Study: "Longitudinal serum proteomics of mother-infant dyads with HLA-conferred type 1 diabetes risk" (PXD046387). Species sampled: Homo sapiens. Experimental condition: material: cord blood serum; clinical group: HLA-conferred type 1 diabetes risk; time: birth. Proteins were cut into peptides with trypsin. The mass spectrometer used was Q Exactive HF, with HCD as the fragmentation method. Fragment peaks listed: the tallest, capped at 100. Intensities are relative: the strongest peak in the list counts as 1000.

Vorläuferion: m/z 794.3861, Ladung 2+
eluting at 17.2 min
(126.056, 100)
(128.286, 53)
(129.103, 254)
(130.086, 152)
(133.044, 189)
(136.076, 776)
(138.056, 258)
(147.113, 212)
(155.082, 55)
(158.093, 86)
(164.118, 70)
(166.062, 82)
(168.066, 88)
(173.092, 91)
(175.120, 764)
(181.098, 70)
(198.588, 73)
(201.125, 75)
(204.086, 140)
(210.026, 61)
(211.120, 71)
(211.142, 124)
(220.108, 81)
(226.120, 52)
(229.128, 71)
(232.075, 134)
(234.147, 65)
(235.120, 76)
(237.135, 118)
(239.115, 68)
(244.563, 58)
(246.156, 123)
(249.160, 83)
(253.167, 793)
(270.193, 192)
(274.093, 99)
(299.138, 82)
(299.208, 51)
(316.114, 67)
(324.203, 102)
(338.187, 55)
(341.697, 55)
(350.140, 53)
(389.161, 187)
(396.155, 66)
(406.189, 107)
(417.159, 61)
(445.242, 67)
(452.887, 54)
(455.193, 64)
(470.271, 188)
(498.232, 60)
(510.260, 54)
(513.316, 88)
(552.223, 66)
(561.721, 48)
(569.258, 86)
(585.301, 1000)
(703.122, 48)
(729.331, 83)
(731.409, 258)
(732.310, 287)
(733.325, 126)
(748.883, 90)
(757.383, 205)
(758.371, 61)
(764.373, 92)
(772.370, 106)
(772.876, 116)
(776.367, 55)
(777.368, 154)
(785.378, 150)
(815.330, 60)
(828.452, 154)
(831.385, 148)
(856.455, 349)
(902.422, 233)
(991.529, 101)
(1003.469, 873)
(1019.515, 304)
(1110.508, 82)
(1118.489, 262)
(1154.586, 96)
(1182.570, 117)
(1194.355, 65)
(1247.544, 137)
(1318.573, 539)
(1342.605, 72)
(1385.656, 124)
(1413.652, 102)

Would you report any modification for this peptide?
Yes: carbamidomethylation on C11.

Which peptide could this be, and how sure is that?
LRAEDTAVYYC[Carbamidomethyl]AR (99%)

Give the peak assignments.
133.044 → immonium C(cam)
136.076 → immonium Y
155.082 → internal TA-H2O
158.093 → y(1)-NH3
173.092 → internal TA
175.120 → y(1)
229.128 → y(2)-NH3
232.075 → internal C[Carbamidomethyl]A
246.156 → y(2)
253.167 → b(2)-NH3
270.193 → b(2)
316.114 → internal AED
324.203 → b(3)-NH3
389.161 → y(3)-NH3
406.189 → y(3)
417.159 → internal AEDT
470.271 → b(4)
510.260 → b(9)^2
552.223 → y(4)-NH3
569.258 → y(4)
585.301 → b(5)
729.331 → y(12)-NH3^2
732.310 → y(5)
757.383 → b(7)
785.378 → prec-H2O^2
828.452 → a(8)
831.385 → y(6)
856.455 → b(8)
902.422 → y(7)
1003.469 → y(8)
1019.515 → b(9)
1118.489 → y(9)
1154.586 → a(10)
1182.570 → b(10)
1247.544 → y(10)
1318.573 → y(11)
1342.605 → b(11)
1385.656 → a(12)
1413.652 → b(12)

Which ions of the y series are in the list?
y1, y2, y3, y4, y5, y6, y7, y8, y9, y10 and y11.

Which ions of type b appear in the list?
b2, b4, b5, b7, b8, b9, b10, b11 and b12.